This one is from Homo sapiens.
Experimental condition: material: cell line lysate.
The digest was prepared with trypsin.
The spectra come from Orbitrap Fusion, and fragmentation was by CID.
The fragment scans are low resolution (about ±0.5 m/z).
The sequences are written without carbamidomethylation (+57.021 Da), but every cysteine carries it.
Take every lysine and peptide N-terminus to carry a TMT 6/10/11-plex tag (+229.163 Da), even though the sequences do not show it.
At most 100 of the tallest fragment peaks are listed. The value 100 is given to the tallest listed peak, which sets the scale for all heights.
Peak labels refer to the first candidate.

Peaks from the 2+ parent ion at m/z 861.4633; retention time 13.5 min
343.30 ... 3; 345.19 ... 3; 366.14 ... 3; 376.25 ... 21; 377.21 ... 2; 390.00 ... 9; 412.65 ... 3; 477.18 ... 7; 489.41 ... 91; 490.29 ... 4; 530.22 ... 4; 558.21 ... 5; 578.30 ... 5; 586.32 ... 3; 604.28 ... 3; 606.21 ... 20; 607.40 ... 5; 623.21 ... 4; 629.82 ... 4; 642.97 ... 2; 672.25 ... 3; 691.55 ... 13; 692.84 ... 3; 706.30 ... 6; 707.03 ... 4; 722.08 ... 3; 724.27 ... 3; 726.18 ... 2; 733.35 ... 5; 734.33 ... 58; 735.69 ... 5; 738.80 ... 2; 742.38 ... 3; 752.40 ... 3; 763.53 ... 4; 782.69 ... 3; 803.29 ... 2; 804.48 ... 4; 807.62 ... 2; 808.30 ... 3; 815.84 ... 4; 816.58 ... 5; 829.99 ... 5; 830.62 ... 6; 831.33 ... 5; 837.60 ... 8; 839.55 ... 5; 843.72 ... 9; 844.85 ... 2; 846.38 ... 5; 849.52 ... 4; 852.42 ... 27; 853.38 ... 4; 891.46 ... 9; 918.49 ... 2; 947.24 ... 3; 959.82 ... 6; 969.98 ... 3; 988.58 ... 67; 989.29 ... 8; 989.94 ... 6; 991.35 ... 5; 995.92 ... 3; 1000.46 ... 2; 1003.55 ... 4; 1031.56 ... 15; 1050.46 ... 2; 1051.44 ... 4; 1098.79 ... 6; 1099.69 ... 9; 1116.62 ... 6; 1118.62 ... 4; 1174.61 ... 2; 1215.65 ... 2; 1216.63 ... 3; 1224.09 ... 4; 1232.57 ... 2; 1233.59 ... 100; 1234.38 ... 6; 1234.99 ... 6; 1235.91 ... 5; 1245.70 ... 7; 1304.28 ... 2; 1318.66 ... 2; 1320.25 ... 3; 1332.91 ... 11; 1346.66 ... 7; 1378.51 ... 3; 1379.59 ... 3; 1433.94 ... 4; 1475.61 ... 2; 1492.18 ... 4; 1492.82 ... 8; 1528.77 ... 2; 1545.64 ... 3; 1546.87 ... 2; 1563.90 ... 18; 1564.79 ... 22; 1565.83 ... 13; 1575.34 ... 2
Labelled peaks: 376.25 = y1; 489.41 = y2; 691.55 = y4; 804.48 = y5; 891.46 = y6; 988.58 = y7; 1116.62 = y8; 1245.70 = y9; 1332.91 = y10; 477.18 = b2; 606.21 = b3; 734.33 = b4; 831.33 = b5; 918.49 = b6; 1031.56 = b7; 1118.62 = b8; 1233.59 = b9; 1346.66 = b10; 1099.69 = y8-17; 1215.65 = b9-18; 1216.63 = b9-17; 578.30 = a3; 706.30 = a4; 1003.55 = a7; 1318.66 = a10; 852.42 = prec-18^2+; 377.21 = y1 isotope; 490.29 = y2 isotope; 607.40 = b3 isotope
Proposed peptides:
* CSEQPSISDIK	very high
Modified residues: only the fixed ones; Elemental formula: C67[13C]8H126N16[15N]2O25S; Calculated monoisotopic mass: 1720.9071 Da; Precursor error: +2.9 ppm; Share of listed intensity explained: 62%; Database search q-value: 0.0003; Source protein: Helicase-like transcription factor (HLTF, Q14527); Taxon: Homo sapiens; Measured neutral mass: 1720.912 Da